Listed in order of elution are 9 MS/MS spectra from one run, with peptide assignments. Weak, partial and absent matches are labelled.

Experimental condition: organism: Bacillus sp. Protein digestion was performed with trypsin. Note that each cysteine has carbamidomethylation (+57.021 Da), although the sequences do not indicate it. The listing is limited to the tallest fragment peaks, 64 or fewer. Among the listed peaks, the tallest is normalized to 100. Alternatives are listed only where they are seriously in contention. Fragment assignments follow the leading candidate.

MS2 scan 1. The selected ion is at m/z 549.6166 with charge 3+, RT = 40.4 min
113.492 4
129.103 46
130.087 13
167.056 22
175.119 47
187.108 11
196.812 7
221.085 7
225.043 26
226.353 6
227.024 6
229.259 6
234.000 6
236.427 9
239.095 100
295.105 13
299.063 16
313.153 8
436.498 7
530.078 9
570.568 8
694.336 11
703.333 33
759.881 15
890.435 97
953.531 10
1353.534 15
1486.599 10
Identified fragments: 175.119 y1+, 890.435 y7+, 703.333 y12++, 759.881 y13++, 694.336 y12-H2O++
Candidate sequences: {"KIEGITDLRDESDR": "90%"}
Chemical formula: C67H115N21O27
Theoretical neutral mass: 1645.8271 Da
Bond coverage: 4 of 13

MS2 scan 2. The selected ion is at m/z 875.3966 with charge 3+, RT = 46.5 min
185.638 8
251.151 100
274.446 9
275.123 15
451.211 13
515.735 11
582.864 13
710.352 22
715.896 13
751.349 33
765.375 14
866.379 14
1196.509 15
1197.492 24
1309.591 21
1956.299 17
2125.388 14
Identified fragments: 751.349 y6+, 866.379 y7+, 1196.509 y10+, 1309.591 y11+, 251.151 b2+, 451.211 b8++, 515.735 b9++, 765.375 b13++
Candidate sequences: {"LHEDTPAHEWVITNDDYQNGNR": "90%"}
Chemical formula: C112H162N34O40
Theoretical neutral mass: 2623.1688 Da
Bond coverage: 8 of 21

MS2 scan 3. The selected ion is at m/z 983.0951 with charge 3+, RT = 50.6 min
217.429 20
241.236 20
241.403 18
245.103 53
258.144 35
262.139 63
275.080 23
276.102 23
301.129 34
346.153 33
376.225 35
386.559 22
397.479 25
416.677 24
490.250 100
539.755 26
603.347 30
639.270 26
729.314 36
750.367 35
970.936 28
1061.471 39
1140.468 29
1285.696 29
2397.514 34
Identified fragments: 262.139 y2+, 490.250 y4+, 750.367 y6+, 275.080 b3+, 639.270 b6+
Candidate sequences: {"CGGVQHTGDNLTGDGAGDDEQIM[+15.9949]IDLDK": "60%"}

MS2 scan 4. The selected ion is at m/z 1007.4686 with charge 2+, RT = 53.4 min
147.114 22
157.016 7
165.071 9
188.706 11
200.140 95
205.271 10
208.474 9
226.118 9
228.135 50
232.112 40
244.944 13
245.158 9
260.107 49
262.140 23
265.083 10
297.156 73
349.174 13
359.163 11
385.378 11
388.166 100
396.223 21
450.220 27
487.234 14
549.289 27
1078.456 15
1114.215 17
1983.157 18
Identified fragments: 147.114 y1+, 262.140 y2+, 349.174 y3+, 450.220 y4+, 549.289 y5+, 228.135 b2+, 388.166 b3+, 487.234 b4+, 200.140 a2+, 232.112 CV-CO internal, 260.107 CV internal
Candidate sequences: {"NICVIGSCSM[+15.9949]DLVVTSDK": "90%"}
Chemical formula: C81H140N22O31S3
Theoretical neutral mass: 2012.9217 Da
Bond coverage: 8 of 17

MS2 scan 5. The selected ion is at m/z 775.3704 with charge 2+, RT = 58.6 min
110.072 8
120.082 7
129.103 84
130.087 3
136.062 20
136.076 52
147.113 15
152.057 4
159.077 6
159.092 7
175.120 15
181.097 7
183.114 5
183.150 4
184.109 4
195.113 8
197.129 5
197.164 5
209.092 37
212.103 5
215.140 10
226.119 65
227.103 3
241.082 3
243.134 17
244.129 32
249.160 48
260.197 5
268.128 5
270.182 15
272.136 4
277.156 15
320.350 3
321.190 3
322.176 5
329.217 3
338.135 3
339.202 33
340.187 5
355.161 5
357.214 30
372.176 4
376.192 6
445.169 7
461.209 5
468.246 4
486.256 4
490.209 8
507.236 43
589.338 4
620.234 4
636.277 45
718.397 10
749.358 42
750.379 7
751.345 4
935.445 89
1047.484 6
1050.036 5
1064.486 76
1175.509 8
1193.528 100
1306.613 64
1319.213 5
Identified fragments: 175.120 y1+, 376.192 y3+, 507.236 y4+, 636.277 y5+, 749.358 y6+, 935.445 y7+, 1064.486 y8+, 1193.528 y9+, 1306.613 y10+, 244.129 b2+, 357.214 b3+, 486.256 b4+, 272.136 y2-NH3+, 490.209 y4-NH3+, 1175.509 y9-H2O+, 226.119 b2-H2O+, 227.103 b2-NH3+, 339.202 b3-H2O+, 340.187 b3-NH3+, 468.246 b4-H2O+, 329.217 a3+, 215.140 LE-CO internal, 243.134 LE internal, 372.176 LEE internal, 445.169 EEW internal, 461.209 IEMS internal, 159.092 W immonium
Candidate sequences: {"DKLEEWIEMSNR": "99%"}
Chemical formula: C66H104N18O23S
Theoretical neutral mass: 1548.7242 Da
Bond coverage: 9 of 11

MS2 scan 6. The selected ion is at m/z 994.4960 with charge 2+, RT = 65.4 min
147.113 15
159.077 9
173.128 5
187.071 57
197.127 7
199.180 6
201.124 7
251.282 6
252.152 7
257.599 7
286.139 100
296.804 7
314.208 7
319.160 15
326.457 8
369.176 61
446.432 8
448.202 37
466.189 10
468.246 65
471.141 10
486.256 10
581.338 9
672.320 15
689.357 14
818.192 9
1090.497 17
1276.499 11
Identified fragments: 147.113 y1+, 319.160 y3+, 448.202 y4+, 1090.497 y10+, 187.071 b2+, 286.139 b3+, 486.256 b5+, 672.320 y6-NH3+, 468.246 b5-H2O+, 159.077 a2+, 173.128 IS-CO internal, 201.124 IS internal, 314.208 ISL internal
Candidate sequences: {"DAVISLLADTNADQIEGDK": "90%"}
Chemical formula: C83H138N22O34
Theoretical neutral mass: 1986.9746 Da
Bond coverage: 7 of 18

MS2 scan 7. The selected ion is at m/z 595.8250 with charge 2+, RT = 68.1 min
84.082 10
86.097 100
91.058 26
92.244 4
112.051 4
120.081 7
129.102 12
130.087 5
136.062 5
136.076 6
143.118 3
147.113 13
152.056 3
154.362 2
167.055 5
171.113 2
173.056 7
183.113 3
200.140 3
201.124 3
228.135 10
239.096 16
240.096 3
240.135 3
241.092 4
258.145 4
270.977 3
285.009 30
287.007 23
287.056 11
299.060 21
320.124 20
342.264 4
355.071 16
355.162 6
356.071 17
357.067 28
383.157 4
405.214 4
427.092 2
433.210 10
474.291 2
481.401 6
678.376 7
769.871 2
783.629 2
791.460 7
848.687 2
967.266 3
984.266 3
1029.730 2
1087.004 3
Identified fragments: 147.113 y1+, 474.291 y4+, 678.376 y6+, 791.460 y7+, 129.102 y1-H2O+, 130.087 y1-NH3+, 383.157 b4-NH3+, 320.124 GFD internal, 433.210 DIGF internal, 84.082 K-NH3 immonium, 86.097 L/I immonium, 120.081 F immonium
Candidate sequences: {"NGIDIGFDLVK": "80%"}

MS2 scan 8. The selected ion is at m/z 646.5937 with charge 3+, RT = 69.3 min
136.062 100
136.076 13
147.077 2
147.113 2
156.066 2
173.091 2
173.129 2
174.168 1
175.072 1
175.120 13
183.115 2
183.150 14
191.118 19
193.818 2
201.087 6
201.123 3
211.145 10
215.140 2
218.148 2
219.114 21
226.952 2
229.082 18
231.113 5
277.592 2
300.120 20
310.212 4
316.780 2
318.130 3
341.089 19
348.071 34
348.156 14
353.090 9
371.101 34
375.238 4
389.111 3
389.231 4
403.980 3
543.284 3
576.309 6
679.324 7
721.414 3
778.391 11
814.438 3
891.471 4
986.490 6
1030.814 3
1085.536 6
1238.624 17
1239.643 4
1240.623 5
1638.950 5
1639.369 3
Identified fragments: no ion series assigned
Candidate sequences: no confident match

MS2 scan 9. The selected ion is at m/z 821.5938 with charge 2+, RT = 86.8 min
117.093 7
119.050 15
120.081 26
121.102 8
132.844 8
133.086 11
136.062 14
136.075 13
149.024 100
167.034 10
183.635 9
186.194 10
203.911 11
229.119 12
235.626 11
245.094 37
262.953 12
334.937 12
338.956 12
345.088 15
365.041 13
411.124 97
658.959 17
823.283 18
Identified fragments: no ion series assigned
Candidate sequences: unassigned